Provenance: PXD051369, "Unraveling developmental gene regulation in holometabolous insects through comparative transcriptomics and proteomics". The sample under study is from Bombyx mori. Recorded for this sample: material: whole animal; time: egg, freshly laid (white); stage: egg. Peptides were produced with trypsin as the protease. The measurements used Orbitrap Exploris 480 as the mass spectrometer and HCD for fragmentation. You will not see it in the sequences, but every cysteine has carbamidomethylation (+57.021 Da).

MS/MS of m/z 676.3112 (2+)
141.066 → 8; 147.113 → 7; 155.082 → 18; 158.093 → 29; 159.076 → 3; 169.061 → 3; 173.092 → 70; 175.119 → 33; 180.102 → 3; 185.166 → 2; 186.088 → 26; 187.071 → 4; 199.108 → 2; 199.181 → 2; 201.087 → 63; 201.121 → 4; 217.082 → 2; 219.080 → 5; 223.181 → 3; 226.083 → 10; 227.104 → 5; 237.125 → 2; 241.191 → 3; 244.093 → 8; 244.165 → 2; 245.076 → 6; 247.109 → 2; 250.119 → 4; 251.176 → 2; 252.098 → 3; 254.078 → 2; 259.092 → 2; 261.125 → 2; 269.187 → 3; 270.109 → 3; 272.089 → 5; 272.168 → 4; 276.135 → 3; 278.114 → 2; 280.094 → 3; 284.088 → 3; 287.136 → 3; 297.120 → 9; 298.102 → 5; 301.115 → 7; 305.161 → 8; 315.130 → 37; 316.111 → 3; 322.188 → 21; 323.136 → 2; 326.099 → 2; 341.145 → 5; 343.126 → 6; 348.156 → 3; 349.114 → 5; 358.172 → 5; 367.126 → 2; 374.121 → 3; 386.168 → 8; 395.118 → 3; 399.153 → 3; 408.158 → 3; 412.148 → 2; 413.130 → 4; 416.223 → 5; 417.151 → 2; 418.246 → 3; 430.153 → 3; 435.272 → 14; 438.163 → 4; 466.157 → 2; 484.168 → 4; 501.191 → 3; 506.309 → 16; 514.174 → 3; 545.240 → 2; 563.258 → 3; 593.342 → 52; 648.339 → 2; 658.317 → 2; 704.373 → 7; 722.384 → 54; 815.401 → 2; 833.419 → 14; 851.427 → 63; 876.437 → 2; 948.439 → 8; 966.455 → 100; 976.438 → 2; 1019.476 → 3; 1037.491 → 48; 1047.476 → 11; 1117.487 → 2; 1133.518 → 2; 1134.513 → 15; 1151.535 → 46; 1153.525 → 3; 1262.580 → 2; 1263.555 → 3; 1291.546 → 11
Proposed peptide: AENADEESALFR - 99%
Mods: none; Mass error: +2.0 ppm; Backbone bonds with an ion: 10 of 11; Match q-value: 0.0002; From protein: Metal transporter CNNM4 (A0A8R1WHP0); Location: 235-246; Residues the ladder does not order: A1-E2
Peak annotations: 175.119: y1, 322.188: y2, 435.272: y3, 506.309: y4, 593.342: y5, 722.384: y6, 851.427: y7, 966.455: y8, 1037.491: y9, 1151.535: y10, 201.087: b2, 315.130: b3, 386.168: b4, 501.191: b5, 158.093: y1-NH3, 305.161: y2-NH3, 418.246: y3-NH3, 704.373: y6-H2O, 833.419: y7-H2O, 948.439: y8-H2O, 1019.476: y9-H2O, 1133.518: y10-H2O, 1134.513: y10-NH3, 1263.555: y11-NH3, 297.120: b3-H2O, 298.102: b3-NH3, 484.168: b5-NH3, 173.092: a2, 287.136: a3, 358.172: a4, 141.066: internal SA-H2O, 159.076: internal SA, 186.088: internal NA, 187.071: internal AD, 217.082: internal ES, 226.083: internal EN-H2O, 244.093: internal EN, 245.076: internal DE, 259.092: internal EE, 301.115: internal NAD, 374.121: internal DEE